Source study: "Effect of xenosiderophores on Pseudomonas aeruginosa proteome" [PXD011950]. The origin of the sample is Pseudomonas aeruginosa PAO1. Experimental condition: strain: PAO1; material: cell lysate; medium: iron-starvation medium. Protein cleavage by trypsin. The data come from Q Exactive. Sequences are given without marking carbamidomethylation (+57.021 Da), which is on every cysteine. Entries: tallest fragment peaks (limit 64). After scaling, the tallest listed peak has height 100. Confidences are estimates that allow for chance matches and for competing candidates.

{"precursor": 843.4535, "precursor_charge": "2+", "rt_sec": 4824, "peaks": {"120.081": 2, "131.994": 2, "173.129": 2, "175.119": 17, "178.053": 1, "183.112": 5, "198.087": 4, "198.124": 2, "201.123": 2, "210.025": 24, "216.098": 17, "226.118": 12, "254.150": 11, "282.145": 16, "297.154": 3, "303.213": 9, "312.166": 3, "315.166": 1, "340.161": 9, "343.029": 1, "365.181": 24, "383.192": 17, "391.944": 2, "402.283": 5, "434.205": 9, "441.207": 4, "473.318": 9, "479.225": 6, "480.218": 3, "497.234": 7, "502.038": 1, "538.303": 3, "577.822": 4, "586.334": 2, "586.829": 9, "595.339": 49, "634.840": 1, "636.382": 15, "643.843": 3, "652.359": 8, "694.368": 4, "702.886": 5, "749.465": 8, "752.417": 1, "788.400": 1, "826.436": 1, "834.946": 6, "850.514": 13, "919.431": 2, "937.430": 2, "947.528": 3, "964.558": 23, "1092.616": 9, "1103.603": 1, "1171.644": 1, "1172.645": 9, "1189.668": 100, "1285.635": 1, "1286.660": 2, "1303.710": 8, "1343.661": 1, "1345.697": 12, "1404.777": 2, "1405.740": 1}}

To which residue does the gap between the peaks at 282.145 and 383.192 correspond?
The spacing of 101.047 matches threonine (T), whose residue mass is 101.048.

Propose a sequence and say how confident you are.
(-17.03)-QAVTNPQNTLYAVKR
Confidence: very high

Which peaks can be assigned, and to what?
173.129 [internal VT-CO], 175.119 [y1], 183.112 [internal VT-H2O], 198.087 [internal TN-H2O], 198.124 [internal PQ-CO], 201.123 [internal VT], 216.098 [internal TN], 226.118 [internal PQ], 254.150 [a3], 282.145 [b3], 297.154 [internal VTN-H2O], 303.213 [y2], 315.166 [internal VTN], 340.161 [internal NPQ], 365.181 [b4-H2O], 383.192 [b4], 402.283 [y3], 441.207 [internal TNPQ], 473.318 [y4], 479.225 [b5-H2O], 497.234 [b5], 538.303 [y9-NH3++], 586.334 [y10-H2O++], 586.829 [y10-NH3++], 595.339 [y10++], 636.382 [y5], 643.843 [y11-NH3++], 652.359 [y11++], 694.368 [y12-NH3++], 702.886 [y12++], 749.465 [y6], 752.417 [y13++], 834.946 [precursor-NH3++], 850.514 [y7], 919.431 [b9-H2O], 937.430 [b9], 947.528 [y8-NH3], 964.558 [y8], 1092.616 [y9], 1172.645 [y10-NH3], 1189.668 [y10], 1303.710 [y11]